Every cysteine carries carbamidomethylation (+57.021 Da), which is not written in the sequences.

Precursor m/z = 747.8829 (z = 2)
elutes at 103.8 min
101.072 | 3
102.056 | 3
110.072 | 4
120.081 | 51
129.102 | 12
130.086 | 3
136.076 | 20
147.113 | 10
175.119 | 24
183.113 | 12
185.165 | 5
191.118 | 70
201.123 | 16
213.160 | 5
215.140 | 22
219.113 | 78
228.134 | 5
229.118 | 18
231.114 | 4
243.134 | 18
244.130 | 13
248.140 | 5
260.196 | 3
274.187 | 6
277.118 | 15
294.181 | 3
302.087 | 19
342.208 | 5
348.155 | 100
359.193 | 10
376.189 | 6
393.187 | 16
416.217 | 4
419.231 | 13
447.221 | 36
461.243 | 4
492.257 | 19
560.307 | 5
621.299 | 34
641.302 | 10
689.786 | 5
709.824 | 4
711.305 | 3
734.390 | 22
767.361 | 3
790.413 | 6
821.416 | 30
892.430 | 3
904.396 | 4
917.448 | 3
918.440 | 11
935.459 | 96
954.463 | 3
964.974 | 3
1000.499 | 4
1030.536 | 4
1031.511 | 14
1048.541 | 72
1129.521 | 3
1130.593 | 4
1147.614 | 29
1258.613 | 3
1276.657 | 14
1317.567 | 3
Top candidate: AFEVLNSLEVW[+31.9898]R (highly likely, 90%)
PTMs: dioxidation on W11
Elemental formula: C68H103N17O21
Intensity explained: 82%
Backbone bonds with an ion: 10 of 11
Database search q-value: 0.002
Precursor neutral mass: 1493.751 Da
Fragment ions: 102.056 immonium E, 120.081 immonium F, 175.119 y1, 183.113 int(SL-18), 185.165 int(VL-28), 191.118 a2, 201.123 int(SL), 213.160 int(VL), 215.140 int(LE-28), 219.113 b2, 228.134 int(LN), 229.118 int(EV), 243.134 int(LE), 277.118 int(FE), 348.155 b3, 376.189 int(FEV), 393.187 y2, 419.231 a4, 447.221 b4, 492.257 y3, 560.307 b5, 621.299 y4, 734.390 y5, 821.416 y6, 917.448 y7-18, 918.440 y7-17, 935.459 y7, 1030.536 y8-18, 1031.511 y8-17, 1048.541 y8, 1130.593 y9-17, 1147.614 y9, 1276.657 y10

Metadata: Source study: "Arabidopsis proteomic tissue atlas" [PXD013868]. The origin of the sample is Arabidopsis thaliana. Experimental condition: strain: Columbia-0; genotype: wild type. The enzyme used for digestion was trypsin. Acquisition: HCD on Q Exactive HF.